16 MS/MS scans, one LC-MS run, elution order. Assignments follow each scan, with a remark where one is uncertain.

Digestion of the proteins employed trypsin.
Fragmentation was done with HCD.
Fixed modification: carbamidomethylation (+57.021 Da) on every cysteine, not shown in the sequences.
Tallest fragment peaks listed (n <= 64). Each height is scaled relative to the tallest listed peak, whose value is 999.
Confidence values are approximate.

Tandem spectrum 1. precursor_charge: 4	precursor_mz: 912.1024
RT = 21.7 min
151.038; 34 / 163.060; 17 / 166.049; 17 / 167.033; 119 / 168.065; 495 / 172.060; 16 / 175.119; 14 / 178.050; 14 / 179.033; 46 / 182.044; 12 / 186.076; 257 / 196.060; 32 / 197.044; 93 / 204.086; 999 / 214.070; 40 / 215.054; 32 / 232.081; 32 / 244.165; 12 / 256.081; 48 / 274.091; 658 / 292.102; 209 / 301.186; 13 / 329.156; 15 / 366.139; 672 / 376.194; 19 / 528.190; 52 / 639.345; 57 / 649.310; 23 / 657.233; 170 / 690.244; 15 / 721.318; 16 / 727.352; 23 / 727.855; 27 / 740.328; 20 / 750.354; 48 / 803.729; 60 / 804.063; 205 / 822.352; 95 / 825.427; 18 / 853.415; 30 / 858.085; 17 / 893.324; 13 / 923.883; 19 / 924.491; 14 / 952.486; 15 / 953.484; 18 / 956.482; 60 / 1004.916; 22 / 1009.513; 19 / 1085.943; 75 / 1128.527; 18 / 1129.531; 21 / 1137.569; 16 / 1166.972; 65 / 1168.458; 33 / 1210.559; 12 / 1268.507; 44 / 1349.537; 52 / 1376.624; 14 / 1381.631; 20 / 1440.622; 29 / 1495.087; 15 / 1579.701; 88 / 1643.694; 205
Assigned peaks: 175.119 [y1], 376.194 [y3], 649.310 [y5], 750.354 [y6], 168.065 [HexNAc-2H2O oxonium], 186.076 [HexNAc-H2O oxonium], 204.086 [HexNAc oxonium], 274.091 [NeuAc-H2O oxonium], 292.102 [NeuAc oxonium], 366.139 [HexHexNAc oxonium], 528.190 [Hex2HexNAc oxonium], 657.233 [HexHexNAcNeuAc oxonium], 822.352 [Y1++], 923.883 [Y2++], 1004.916 [Y3++], 1085.943 [Y4++], 1166.972 [Y5++], 1440.622 [Y0], 1643.694 [Y1]
Best candidate: M(ox)DGASN(HexNAc4Hex5NeuAc2)VTCINSR
Reliability: very likely, 90%
Could also be: -

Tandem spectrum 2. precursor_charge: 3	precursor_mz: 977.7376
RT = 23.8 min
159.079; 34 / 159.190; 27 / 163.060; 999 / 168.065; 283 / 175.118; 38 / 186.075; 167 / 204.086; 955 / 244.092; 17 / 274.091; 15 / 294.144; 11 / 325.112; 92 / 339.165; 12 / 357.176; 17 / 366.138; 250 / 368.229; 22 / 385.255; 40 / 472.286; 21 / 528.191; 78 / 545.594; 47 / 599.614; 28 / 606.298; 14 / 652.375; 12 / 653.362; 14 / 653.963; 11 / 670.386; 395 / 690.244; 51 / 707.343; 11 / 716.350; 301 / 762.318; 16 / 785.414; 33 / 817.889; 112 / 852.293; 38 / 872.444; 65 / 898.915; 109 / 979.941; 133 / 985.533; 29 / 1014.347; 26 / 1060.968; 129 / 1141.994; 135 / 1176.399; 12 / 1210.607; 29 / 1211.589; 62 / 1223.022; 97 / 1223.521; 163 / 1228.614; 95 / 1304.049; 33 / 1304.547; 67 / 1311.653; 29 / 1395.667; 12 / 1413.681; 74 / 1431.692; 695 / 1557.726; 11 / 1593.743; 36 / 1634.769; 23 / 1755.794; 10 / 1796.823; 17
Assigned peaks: 175.118 [y1], 385.255 [y3], 472.286 [y4], 670.386 [y6], 785.414 [y7], 872.444 [y8], 985.533 [y9], 244.092 [b2], 357.176 [b3], 368.229 [y3-NH3], 652.375 [y6-H2O], 653.362 [y6-NH3], 339.165 [b3-H2O], 168.065 [HexNAc-2H2O oxonium], 186.075 [HexNAc-H2O oxonium], 204.086 [HexNAc oxonium], 366.138 [HexHexNAc oxonium], 528.191 [Hex2HexNAc oxonium], 545.594 [Y2+++], 599.614 [Y3+++], 716.350 [Y1++], 817.889 [Y2++], 898.915 [Y3++], 979.941 [Y4++], 1060.968 [Y5++], 1228.614 [Y0], 1431.692 [Y1], 1634.769 [Y2], 1796.823 [Y3]
Best candidate: EN(HexNAc2Hex8)ISDPTSPLR
Reliability: very likely, 90%
Could also be: -

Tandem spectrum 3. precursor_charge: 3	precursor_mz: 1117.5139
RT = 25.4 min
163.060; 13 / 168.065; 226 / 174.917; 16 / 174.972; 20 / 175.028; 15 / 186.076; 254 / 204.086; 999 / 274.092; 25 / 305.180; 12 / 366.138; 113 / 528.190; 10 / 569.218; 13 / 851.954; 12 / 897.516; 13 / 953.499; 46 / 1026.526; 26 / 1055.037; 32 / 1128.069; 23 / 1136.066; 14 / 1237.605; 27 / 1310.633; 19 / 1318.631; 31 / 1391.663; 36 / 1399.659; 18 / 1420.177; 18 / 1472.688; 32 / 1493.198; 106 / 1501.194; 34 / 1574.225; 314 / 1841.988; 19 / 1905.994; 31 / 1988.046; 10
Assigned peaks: no ion series assigned
Best candidate: unidentified

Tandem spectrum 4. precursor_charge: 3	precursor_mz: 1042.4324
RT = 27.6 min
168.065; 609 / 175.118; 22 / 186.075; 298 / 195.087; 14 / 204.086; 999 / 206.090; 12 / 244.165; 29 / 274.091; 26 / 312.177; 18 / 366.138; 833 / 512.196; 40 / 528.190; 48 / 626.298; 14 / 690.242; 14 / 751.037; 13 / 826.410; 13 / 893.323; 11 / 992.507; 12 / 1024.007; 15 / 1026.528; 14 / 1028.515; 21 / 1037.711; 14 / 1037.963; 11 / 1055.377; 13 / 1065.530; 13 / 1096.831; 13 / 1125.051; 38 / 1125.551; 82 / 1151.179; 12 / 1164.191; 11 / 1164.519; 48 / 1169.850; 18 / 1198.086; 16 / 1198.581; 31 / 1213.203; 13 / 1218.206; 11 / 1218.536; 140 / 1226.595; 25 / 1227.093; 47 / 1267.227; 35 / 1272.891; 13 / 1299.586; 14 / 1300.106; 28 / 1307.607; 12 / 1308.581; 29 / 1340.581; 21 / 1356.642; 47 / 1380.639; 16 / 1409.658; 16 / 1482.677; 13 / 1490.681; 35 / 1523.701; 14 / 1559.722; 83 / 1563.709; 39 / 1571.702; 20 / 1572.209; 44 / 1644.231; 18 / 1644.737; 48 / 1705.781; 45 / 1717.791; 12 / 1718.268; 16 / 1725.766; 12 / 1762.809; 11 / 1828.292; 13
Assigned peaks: no ion series assigned
Best candidate: unknown

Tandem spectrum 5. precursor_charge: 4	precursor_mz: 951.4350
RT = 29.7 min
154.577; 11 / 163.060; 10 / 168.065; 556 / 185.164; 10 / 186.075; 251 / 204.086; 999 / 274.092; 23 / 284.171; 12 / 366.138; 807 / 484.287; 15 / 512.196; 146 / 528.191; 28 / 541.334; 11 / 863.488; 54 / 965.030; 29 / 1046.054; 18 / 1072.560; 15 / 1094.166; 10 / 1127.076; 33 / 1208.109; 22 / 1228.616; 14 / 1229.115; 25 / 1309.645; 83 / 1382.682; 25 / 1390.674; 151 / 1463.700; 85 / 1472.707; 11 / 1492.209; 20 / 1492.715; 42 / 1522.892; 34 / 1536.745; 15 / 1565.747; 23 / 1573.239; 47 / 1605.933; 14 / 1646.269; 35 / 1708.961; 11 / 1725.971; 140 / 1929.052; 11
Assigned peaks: 284.171 [y2], 484.287 [y4], 541.334 [b6], 168.065 [HexNAc-2H2O oxonium], 186.075 [HexNAc-H2O oxonium], 204.086 [HexNAc oxonium], 366.138 [HexHexNAc oxonium], 512.196 [HexHexNAcFuc oxonium], 528.191 [Hex2HexNAc oxonium], 863.488 [Y1++], 965.030 [Y2++], 1046.054 [Y3++], 1127.076 [Y4++], 1208.109 [Y5++], 1522.892 [Y0], 1725.971 [Y1], 1929.052 [Y2]
Best candidate: VVTVAALGTNISIHK plus an N-glycan near 2280 Da; its composition is open
Reliability: very likely, 90%
Could also be: -

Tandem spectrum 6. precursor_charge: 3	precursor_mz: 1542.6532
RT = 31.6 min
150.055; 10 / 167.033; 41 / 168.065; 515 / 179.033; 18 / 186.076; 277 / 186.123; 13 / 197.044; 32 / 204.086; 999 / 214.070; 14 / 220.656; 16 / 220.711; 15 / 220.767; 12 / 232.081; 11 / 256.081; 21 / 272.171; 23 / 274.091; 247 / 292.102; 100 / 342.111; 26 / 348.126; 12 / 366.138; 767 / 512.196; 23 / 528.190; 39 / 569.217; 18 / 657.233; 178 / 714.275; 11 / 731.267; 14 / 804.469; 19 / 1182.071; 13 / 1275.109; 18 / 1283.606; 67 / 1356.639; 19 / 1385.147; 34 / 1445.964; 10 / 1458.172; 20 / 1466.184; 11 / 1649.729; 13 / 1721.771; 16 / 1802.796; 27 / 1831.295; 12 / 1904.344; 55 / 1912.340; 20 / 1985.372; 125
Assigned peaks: no ion series assigned
Best candidate: no reliable match

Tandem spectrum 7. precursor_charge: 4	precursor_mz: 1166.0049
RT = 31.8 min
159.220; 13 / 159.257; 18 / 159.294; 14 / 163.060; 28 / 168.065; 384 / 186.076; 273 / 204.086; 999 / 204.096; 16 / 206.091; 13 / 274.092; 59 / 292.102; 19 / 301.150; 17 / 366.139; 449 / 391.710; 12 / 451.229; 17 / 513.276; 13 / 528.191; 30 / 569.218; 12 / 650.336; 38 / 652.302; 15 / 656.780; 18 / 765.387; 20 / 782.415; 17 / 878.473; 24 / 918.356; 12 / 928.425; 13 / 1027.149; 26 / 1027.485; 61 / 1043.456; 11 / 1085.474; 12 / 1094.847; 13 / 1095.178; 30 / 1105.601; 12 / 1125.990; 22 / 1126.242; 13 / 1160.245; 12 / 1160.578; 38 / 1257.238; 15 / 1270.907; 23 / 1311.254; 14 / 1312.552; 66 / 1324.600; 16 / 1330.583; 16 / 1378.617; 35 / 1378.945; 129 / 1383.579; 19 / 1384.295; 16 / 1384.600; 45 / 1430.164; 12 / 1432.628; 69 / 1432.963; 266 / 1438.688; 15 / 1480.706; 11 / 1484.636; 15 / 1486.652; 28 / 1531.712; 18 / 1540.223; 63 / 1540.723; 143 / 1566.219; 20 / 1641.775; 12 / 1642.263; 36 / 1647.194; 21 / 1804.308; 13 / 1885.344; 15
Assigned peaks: 513.276 [y5], 650.336 [y6], 928.425 [y8], 1043.456 [y9], 1312.552 [y12], 656.780 [y12++], 1383.579 [y13], 1484.636 [y14], 451.229 [b4], 652.302 [b7], 765.387 [b8], 878.473 [b9], 1105.601 [b11], 168.065 [HexNAc-2H2O oxonium], 186.076 [HexNAc-H2O oxonium], 204.086 [HexNAc oxonium], 366.139 [HexHexNAc oxonium], 528.191 [Hex2HexNAc oxonium], 1027.149 [Y1+++], 1094.847 [Y2+++], 1438.688 [Y0++], 1540.223 [Y1++], 1027.485 [Y1+++ iso1], 1095.178 [Y2+++ iso1], 1540.723 [Y1++ iso1]
Best candidate: AEIHGGSLINLTWTAPGDDYDHGTAHK carrying about 1785 Da of N-glycan of unsettled composition
Reliability: very likely, 90%
Could also be: -

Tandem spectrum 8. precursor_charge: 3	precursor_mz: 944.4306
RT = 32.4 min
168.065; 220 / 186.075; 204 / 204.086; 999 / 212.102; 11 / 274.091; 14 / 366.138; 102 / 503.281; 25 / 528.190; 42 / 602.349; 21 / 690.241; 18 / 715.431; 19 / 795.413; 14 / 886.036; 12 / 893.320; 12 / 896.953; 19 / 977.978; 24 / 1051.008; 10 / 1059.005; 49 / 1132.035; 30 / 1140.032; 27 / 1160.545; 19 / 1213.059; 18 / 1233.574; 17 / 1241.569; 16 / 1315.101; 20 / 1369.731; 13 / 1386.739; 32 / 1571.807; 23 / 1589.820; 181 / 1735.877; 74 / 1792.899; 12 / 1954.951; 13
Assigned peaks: 503.281 [y4], 602.349 [y5], 715.431 [y6], 168.065 [HexNAc-2H2O oxonium], 186.075 [HexNAc-H2O oxonium], 204.086 [HexNAc oxonium], 366.138 [HexHexNAc oxonium], 528.190 [Hex2HexNAc oxonium], 795.413 [Y1++], 896.953 [Y2++], 977.978 [Y3++], 1059.005 [Y4++], 1140.032 [Y5++], 1386.739 [Y0], 1589.820 [Y1], 1735.877 [Y1+Fuc], 1792.899 [Y2], 1954.951 [Y3]
Best candidate: EVN(HexNAc4Hex3Fuc1)DTLLVNELK
Reliability: very likely, 90%
Could also be: -

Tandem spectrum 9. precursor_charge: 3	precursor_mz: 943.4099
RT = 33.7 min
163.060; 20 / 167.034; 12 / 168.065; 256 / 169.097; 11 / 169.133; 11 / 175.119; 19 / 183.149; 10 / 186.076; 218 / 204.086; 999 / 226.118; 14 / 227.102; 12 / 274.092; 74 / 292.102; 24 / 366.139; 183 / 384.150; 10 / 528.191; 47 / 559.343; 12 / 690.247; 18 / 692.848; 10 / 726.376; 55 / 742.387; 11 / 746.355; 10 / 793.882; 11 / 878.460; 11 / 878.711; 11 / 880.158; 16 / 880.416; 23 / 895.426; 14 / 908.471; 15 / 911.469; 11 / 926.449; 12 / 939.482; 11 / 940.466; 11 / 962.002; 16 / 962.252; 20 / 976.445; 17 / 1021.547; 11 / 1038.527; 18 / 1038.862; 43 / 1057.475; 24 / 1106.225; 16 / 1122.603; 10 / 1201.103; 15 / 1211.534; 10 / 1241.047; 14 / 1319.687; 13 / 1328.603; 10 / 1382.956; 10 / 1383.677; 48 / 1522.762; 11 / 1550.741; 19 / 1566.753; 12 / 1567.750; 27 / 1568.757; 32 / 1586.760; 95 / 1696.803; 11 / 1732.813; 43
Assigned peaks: 559.343 [y5], 908.471 [y8], 1021.547 [y9], 1122.603 [y10], 168.065 [HexNAc-2H2O oxonium], 186.076 [HexNAc-H2O oxonium], 204.086 [HexNAc oxonium], 366.139 [HexHexNAc oxonium], 528.191 [Hex2HexNAc oxonium], 793.882 [Y1++], 895.426 [Y2++], 976.445 [Y3++], 1057.475 [Y4++], 1383.677 [Y0], 1586.760 [Y1], 1732.813 [Y1+Fuc]
Best candidate: NM(ox)TLFSDLVAEK plus an N-glycan near 1445 Da; its composition is open
Reliability: very likely, 90%
Could also be: -

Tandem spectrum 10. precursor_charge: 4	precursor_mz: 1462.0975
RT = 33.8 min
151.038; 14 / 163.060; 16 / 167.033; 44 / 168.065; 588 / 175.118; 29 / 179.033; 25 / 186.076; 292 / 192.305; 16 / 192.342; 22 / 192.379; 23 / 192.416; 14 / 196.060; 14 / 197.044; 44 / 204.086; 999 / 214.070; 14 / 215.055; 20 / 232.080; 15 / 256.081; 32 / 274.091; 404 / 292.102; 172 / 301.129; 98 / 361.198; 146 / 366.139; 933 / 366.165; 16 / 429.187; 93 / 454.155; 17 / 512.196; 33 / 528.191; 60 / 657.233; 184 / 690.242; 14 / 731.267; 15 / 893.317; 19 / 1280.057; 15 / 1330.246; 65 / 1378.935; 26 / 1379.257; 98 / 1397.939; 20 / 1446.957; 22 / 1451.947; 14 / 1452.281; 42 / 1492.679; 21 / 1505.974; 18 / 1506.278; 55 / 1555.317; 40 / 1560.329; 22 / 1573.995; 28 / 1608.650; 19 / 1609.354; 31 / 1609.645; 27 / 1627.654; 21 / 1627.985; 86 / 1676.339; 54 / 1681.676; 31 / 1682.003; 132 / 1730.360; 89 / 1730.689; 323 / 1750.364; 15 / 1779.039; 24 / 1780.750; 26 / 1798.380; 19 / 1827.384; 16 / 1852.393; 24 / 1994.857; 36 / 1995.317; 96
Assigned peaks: no ion series assigned
Best candidate: unassigned

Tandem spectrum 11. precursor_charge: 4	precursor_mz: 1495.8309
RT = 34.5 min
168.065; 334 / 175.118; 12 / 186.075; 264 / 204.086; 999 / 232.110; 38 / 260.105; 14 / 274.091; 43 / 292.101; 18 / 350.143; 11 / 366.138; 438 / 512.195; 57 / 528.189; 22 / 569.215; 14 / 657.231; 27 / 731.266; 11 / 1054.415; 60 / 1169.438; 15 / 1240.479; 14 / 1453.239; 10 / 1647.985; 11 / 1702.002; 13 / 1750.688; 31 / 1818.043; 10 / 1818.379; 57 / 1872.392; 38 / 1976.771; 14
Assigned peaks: no ion series assigned
Best candidate: no peptide assigned

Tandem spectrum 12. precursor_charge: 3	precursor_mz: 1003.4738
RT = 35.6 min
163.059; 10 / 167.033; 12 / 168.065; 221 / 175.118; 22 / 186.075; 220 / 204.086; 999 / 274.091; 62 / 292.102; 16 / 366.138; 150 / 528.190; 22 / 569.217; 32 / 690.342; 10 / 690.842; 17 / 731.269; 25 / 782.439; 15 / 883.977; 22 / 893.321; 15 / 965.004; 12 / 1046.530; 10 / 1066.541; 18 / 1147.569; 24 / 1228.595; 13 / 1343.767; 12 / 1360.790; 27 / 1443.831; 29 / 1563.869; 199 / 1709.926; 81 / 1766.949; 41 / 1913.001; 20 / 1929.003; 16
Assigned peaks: no ion series assigned
Best candidate: none found

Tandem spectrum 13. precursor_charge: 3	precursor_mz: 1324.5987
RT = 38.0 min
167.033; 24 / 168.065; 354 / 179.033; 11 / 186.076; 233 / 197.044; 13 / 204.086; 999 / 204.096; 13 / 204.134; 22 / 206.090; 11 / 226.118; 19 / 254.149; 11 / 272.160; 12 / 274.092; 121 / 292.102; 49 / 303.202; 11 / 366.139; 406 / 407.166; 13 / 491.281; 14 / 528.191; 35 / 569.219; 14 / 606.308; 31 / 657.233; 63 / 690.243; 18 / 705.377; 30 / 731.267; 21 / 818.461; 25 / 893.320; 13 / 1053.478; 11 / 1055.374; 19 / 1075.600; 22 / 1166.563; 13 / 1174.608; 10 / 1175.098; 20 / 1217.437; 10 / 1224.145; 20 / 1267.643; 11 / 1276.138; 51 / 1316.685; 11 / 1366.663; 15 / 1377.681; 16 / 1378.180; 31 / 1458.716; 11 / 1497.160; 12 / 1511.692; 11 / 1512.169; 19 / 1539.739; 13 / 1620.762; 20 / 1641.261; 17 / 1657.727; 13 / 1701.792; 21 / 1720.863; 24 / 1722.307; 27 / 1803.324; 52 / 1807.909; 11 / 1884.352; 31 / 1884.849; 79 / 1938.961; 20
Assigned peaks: 204.134 [y2], 303.202 [y3], 491.281 [y5], 606.308 [y6], 705.377 [y7], 818.461 [y8], 1075.600 [y11], 272.160 [b3], 254.149 [b3-H2O], 168.065 [HexNAc-2H2O oxonium], 186.076 [HexNAc-H2O oxonium], 204.086 [HexNAc oxonium], 366.139 [HexHexNAc oxonium], 528.191 [Hex2HexNAc oxonium], 1174.608 [Y0++], 1276.138 [Y1++], 1377.681 [Y2++], 1458.716 [Y3++], 1539.739 [Y4++], 1620.762 [Y5++], 1378.180 [Y2++ iso1]
Best candidate: GLTLQNSQWMNGTVIVDSTVGK with an N-glycan of about 1623 Da, composition not settled, taking the precursor as the M+1 isotope peak
Reliability: very likely, 90%
Could also be: -

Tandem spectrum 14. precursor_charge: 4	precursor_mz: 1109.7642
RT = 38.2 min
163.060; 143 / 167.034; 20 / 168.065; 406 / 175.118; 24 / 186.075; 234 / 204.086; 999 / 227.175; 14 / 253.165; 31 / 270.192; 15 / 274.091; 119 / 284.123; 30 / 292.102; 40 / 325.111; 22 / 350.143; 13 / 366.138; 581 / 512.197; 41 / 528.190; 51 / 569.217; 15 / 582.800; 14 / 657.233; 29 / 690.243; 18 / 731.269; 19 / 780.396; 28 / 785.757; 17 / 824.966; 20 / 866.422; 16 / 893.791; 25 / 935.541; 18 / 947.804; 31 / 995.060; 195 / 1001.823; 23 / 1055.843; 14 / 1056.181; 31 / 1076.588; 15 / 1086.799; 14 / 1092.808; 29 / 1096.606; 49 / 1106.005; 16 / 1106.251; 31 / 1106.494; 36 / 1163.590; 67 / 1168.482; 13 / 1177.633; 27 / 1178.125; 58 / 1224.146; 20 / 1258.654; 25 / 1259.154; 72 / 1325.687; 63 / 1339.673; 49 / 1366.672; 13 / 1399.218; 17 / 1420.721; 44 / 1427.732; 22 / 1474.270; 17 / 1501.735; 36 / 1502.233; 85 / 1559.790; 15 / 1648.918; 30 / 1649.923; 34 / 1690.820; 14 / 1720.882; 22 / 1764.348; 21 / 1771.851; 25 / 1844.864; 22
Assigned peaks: no ion series assigned
Best candidate: none found

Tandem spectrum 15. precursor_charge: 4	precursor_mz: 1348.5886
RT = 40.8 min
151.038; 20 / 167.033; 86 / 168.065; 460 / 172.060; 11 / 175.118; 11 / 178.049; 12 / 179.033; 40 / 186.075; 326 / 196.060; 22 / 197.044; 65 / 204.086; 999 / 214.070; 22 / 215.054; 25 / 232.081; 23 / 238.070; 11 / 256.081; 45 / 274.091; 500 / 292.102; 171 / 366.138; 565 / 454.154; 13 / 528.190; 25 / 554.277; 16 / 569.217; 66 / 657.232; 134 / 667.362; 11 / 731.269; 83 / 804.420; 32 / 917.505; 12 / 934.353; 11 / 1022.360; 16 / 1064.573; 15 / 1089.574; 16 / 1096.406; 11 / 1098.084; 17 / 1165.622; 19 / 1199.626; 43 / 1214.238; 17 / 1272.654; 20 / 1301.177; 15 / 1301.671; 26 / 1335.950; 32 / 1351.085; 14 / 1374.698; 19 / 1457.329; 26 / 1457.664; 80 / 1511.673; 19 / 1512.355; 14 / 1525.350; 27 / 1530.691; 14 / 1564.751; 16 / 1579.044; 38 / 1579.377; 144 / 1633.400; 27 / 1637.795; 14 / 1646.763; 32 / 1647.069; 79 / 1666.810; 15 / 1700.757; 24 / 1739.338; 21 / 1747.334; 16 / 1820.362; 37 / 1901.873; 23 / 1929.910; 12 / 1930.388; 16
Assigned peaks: 175.118 [y1], 554.277 [y4], 667.362 [y5], 804.420 [y6], 917.505 [y7], 1064.573 [y8], 1165.622 [y9], 168.065 [HexNAc-2H2O oxonium], 186.075 [HexNAc-H2O oxonium], 204.086 [HexNAc oxonium], 274.091 [NeuAc-H2O oxonium], 292.102 [NeuAc oxonium], 366.138 [HexHexNAc oxonium], 528.190 [Hex2HexNAc oxonium], 657.232 [HexHexNAcNeuAc oxonium], 1098.084 [Y0++], 1199.626 [Y1++], 1272.654 [Y1+Fuc++], 1301.177 [Y2++], 1301.671 [Y2++ iso1]
Best candidate: LGSFEGLVNLTFIHLQHNR with an N-glycan of about 3194 Da, composition not settled, taking the precursor as the M+2 isotope peak
Reliability: very likely, 90%
Could also be: -

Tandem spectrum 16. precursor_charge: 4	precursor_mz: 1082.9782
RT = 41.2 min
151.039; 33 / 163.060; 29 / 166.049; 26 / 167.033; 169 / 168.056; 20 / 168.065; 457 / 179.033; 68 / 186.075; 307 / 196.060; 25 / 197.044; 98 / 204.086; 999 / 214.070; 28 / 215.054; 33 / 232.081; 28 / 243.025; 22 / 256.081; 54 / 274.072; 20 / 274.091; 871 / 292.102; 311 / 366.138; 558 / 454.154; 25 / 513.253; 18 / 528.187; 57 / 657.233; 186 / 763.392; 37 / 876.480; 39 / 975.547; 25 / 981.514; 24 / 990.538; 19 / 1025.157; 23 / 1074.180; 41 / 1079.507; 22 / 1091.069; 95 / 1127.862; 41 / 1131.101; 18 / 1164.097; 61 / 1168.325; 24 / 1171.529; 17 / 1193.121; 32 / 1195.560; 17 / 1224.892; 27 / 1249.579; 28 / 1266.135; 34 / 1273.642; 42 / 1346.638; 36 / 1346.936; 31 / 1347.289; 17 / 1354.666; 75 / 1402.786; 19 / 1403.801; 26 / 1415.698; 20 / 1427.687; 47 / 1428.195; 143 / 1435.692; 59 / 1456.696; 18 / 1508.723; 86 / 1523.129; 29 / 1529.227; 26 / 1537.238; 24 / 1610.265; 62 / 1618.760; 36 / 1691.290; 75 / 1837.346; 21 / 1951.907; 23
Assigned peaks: 513.253 [y4], 763.392 [y6], 876.480 [y7], 975.547 [y8], 1402.786 [y12], 168.065 [HexNAc-2H2O oxonium], 186.075 [HexNAc-H2O oxonium], 204.086 [HexNAc oxonium], 274.091 [NeuAc-H2O oxonium], 292.102 [NeuAc oxonium], 366.138 [HexHexNAc oxonium], 528.187 [Hex2HexNAc oxonium], 657.233 [HexHexNAcNeuAc oxonium], 1091.069 [Y1++], 1164.097 [Y1+Fuc++], 1273.642 [Y3++], 1354.666 [Y4++], 1435.692 [Y5++], 1403.801 [y12 iso1]
Best candidate: NSFN(HexNAc4Hex5Fuc1NeuAc2)ISNLLVLHLSHNR
Reliability: very likely, 90%
Could also be: -